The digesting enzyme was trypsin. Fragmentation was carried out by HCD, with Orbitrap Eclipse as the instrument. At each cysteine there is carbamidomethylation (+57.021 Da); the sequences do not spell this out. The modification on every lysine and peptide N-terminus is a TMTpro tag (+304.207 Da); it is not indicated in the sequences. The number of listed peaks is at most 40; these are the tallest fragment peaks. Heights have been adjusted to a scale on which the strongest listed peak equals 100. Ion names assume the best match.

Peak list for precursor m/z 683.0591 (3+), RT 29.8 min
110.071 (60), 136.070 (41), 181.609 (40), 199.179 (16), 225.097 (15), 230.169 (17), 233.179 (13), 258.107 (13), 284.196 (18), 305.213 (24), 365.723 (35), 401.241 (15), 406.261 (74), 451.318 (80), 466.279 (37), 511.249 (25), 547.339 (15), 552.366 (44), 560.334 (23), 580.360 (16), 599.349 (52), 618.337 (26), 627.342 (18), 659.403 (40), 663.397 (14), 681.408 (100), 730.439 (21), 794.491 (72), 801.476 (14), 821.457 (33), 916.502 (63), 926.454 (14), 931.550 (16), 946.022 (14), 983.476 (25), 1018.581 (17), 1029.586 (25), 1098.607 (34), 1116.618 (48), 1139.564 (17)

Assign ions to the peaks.
ion	m/z
y1 +K	451.32
y2 +T	552.37
y3 +E	681.41
y4 +I	794.49
y5 +H	931.55
y5^2	466.28
y6 +S	1018.58
y13^2	821.46
b1 +T	406.26
b3 +PG	560.33
b4 +V	659.40
b5 +A	730.44
b6 +A	801.48
b7 +D	916.50
b8 +L	1029.59
b9 +S	1116.62
b10^2 +H	627.34
y3-H2O	663.40
b9-H2O	1098.61
b10-H2O^2	618.34
int(SH)	225.10
int(AAD)	258.11
int(PGVAAD)	511.25
immonium H	110.07
intact tag	305.21

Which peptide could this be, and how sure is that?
{"TPGVAADLSHIETK": "99%"}

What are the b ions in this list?
b1, b3, b4, b5, b6, b7, b8, b9 and b10.

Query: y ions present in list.
y1, y2, y3, y4, y5, y6 and y13.

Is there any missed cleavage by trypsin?
There are none.